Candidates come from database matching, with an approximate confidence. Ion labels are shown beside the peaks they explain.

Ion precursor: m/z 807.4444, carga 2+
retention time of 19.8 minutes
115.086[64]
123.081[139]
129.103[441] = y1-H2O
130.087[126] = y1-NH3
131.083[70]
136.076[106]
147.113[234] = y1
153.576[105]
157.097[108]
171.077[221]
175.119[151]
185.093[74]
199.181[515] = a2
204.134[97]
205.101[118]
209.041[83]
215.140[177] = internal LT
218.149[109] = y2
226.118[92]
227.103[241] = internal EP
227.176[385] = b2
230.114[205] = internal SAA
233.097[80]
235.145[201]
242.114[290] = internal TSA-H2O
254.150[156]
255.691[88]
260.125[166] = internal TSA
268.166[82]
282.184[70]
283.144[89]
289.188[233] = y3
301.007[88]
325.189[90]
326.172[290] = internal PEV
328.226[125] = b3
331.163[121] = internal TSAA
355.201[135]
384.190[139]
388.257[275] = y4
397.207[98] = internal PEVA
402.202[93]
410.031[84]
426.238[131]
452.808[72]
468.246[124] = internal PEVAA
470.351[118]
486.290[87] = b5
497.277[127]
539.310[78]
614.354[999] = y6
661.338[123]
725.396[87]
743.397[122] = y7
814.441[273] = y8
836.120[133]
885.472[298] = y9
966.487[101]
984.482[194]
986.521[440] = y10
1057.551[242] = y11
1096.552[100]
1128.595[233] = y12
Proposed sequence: LLTSAAATAAEPEVAAK
Reliability: almost certain, 99%
Modifications: none; Formula: C70H120N18O25; Cleavages seen: 13 of 16; Protein's organism: Nitrospira moscoviensis; Precursor neutral mass: 1612.874 Da; Peptide ends: one end was not made by the enzyme

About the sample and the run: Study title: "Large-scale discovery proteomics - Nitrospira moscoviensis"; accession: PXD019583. Organism of origin: Nitrospira moscoviensis. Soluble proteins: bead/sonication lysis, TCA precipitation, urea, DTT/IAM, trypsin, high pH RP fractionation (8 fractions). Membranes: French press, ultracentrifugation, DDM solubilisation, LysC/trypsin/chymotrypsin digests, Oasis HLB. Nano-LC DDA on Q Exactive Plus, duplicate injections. Sample conditions: strain: M-1; genome: NZ_CP011801.1; material: cells; medium: NOB mineral salts medium with nitrite; setting: membrane bioreactor, steady state; extract: membrane protein fraction (DDM solubilised). The proteins had been digested by trypsin.